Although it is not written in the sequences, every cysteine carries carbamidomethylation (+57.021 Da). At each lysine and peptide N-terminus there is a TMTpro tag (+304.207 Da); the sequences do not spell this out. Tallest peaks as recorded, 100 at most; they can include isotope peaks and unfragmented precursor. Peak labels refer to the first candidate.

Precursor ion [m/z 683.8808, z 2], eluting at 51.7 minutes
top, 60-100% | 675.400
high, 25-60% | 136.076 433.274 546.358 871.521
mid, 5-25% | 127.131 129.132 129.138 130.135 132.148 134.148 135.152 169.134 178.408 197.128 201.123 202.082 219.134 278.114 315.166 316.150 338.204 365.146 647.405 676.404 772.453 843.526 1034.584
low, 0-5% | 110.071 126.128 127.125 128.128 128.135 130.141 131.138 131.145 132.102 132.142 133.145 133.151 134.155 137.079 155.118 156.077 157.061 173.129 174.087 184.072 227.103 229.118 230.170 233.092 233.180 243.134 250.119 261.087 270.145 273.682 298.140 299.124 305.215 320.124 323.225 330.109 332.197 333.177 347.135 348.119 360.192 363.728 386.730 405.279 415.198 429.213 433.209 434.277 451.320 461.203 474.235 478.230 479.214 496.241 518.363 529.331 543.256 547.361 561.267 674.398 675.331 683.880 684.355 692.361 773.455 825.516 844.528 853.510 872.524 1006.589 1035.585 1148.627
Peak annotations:
- 675.400: b_3
- 871.521: b_5
- 136.076: imm Y
- 433.274: b_1
- 546.358: b_2
- 843.526: a_5
- 169.134: int(PV-CO)
- 278.114: int(YN)
- 772.453: b_4
- 219.134: y_2
- 647.405: a_3
- 197.128: int(PV)
- 202.082: int(NS)
- 1034.584: b_6
- 201.123: y_2-H2O
- 676.404: b_3 isotope
- 134.148: reporter ion
- 129.132: reporter ion
- 132.148: reporter ion
- 135.152: reporter ion
- 130.135: reporter ion
- 127.131: reporter ion
- 365.146: int(YNS)
- 316.150: y_3-NH3
- 315.166: y_3-H2O
- 129.138: reporter ion
- 128.128: reporter ion
- 872.524: b_5 isotope
- 133.145: reporter ion
- 127.125: reporter ion
- 134.155: reporter ion
- 132.142: reporter ion
- 128.135: reporter ion
- 174.087: int(NS-CO)
- 133.151: reporter ion
- 131.138: reporter ion
- 131.145: reporter ion
- 130.141: reporter ion
- 126.128: reporter ion
- 474.235: int(PVYN)
- 360.192: int(PVY)
- 1006.589: a_6
- 518.363: a_2
- 347.135: int(YNS-H2O)
- 405.279: a_1
- 478.230: y_4-H2O
- 853.510: b_5-H2O
- 692.361: y_6
- 333.177: y_3
- 305.215: whole tag
- 675.331: y_6-NH3
- 561.267: int(PVYNS)
- 1148.627: b_7
- 250.119: int(YN-CO)
- 479.214: y_4-NH3
- 844.528: a_5 isotope
- 227.103: int(EP)
- 683.880: parent++
- 773.455: b_4 isotope
- 547.361: b_2 isotope
- 184.072: int(NS-H2O)
- 243.134: int(LE)
- 496.241: y_4
- 529.331: b_2-NH3
- 137.079: imm Y isotope
- 1035.585: b_6 isotope
- 434.277: b_1 isotope
First choice: QLEPVYNSL (0.99)
Molecular formula: C56[13C]7H100N12[15N]2O19 | Monoisotopic mass: 1365.7465 Da | Mass error: +0.4 ppm | Cleavages seen: 7 of 8 | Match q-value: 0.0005 | Source protein: Protein disulfide-isomerase A4 (PDIA4, P13667) | Organism: Homo sapiens | Residues whose order the peaks leave open: S8-L9

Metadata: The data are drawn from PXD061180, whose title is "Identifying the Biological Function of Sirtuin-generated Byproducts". The biological material was derived from Homo sapiens. The protein sample was treated with trypsin for digestion. Instrument: Orbitrap Fusion Lumos, HCD.